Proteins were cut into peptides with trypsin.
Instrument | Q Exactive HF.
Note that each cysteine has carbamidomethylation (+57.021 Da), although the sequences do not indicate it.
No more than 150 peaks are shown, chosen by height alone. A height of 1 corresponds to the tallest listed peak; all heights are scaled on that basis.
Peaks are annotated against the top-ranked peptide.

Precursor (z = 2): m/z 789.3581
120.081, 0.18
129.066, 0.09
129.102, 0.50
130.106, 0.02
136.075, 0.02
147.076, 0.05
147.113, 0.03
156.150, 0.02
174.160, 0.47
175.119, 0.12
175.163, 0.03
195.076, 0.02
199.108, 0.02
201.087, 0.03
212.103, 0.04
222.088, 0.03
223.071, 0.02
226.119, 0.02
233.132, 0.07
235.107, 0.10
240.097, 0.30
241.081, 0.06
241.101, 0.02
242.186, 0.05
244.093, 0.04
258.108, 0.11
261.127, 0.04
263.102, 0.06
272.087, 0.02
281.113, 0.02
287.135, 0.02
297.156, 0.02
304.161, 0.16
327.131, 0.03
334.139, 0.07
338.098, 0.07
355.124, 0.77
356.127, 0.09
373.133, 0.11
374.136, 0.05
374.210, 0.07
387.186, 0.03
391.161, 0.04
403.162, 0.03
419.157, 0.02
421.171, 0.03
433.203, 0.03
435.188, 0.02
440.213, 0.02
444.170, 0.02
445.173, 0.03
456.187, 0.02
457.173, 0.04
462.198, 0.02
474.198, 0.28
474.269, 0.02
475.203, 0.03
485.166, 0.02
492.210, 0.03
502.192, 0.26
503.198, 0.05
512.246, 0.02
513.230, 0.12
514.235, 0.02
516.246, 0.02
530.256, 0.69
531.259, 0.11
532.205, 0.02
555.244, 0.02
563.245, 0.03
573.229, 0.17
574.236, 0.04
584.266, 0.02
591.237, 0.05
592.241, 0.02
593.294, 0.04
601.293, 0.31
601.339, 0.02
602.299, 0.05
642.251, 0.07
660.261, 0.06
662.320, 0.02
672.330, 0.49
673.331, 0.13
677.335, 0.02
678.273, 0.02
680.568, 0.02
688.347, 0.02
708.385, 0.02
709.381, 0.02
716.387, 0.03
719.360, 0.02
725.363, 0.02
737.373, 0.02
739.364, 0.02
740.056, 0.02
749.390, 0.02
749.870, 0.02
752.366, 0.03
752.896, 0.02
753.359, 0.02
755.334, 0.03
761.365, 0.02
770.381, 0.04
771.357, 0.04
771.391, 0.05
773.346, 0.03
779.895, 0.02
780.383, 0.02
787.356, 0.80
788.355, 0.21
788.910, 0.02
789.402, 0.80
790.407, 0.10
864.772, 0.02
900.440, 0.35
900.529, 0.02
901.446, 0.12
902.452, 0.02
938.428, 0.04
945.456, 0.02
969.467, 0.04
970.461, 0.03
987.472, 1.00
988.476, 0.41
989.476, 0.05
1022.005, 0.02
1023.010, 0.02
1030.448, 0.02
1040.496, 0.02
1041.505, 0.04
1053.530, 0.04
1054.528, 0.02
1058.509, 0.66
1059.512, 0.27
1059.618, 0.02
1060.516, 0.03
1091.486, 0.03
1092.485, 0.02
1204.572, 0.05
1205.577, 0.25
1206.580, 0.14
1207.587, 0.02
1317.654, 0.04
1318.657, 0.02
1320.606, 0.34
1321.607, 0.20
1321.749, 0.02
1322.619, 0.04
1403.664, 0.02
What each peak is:
120.08 → immonium F
175.12 → y1
235.11 → int(DF-CO)
240.10 → b2-H2O
241.08 → b2-NH3
241.10 → b2-H2O isotope
244.09 → int(QD)
258.11 → b2
263.10 → int(DF)
287.14 → y2-NH3
304.16 → y2
334.14 → int(DFA)
355.12 → b3-H2O
356.13 → b3-H2O isotope
373.13 → b3
374.14 → b3 isotope
387.19 → int(ASID)
391.16 → int(QDF)
421.17 → int(DFAS)
433.20 → y3
462.20 → int(QDFA)
502.19 → b4-H2O
503.20 → b4-H2O isotope
512.25 → y4-H2O
513.23 → y4-NH3
514.24 → y4-NH3 isotope
530.26 → y4
531.26 → y4 isotope
563.25 → a5
573.23 → b5-H2O
574.24 → b5-H2O isotope
584.27 → y5-NH3
591.24 → b5
592.24 → b5 isotope
601.29 → y5
602.30 → y5 isotope
660.26 → b6-H2O
672.33 → y6
673.33 → y6 isotope
678.27 → b6
773.35 → b7-H2O
787.36 → y7
788.36 → y7 isotope
900.44 → y8
901.45 → y8 isotope
902.45 → y8 2nd isotope
969.47 → y9-H2O
987.47 → y9
988.48 → y9 isotope
989.48 → y9 2nd isotope
1030.45 → b10-H2O
1040.50 → y10-H2O
1058.51 → y10
1059.51 → y10 isotope
1060.52 → y10 2nd isotope
1205.58 → y11
1206.58 → y11 isotope
1207.59 → y11 2nd isotope
1320.61 → y12
1321.61 → y12 isotope
1322.62 → y12 2nd isotope
Suggested sequence: EQDFASIDAAPEER, near certain, 99%
Mods: none; Chemical formula: C66H100N18O27; Theoretical neutral mass: 1576.7005 Da; Matched intensity: 69%; Neutral mass: 1576.702 Da